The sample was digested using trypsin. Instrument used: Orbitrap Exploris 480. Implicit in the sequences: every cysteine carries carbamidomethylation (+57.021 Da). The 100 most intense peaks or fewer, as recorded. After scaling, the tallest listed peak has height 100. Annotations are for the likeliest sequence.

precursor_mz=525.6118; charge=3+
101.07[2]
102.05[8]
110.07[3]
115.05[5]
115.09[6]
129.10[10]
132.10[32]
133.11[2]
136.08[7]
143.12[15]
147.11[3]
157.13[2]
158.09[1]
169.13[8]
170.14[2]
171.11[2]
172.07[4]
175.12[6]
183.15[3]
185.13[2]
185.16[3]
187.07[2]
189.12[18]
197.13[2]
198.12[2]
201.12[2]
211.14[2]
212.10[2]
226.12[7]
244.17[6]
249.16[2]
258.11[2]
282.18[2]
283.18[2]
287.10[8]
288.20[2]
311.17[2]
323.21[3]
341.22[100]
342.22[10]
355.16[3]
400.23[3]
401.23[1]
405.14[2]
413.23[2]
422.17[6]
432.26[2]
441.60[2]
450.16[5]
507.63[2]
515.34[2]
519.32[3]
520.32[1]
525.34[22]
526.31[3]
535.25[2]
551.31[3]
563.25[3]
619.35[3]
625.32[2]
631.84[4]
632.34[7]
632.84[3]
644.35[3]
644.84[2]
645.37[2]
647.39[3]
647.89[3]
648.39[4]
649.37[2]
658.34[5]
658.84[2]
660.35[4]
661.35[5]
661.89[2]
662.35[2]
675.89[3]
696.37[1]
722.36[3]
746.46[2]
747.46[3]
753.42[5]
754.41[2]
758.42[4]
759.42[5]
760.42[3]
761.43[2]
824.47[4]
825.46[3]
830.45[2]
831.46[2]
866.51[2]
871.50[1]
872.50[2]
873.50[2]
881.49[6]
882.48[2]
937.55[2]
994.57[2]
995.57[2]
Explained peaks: y1 (132.10), y2 (189.12), b4 (287.10), E immonium (102.05), Y immonium (136.08), a5 (422.17), b5 (450.16), b2 (115.05), b14++ (658.34), b3 (172.07), b6 (563.25), b16++ (722.36), int PGGV (311.17), b14++ iso1 (658.84), y11-H2O (994.57), int KPG (283.18), int PGG (212.10), y11-H2O iso1 (995.57), y1 iso1 (133.11), a6 (535.25), int GEA (258.11), y2-H2O (171.11)
Sequence: GGGDYLKKPGGVGEAGL
Conf.: high
Alternatives: none close
Mods: none
Theoretical neutral mass: 1573.8100 Da
Intensity explained: 25%
Bonds covered: 8 of 16
Precursor neutral mass: 1573.814 Da
Residues whose order the peaks leave open: K7-E14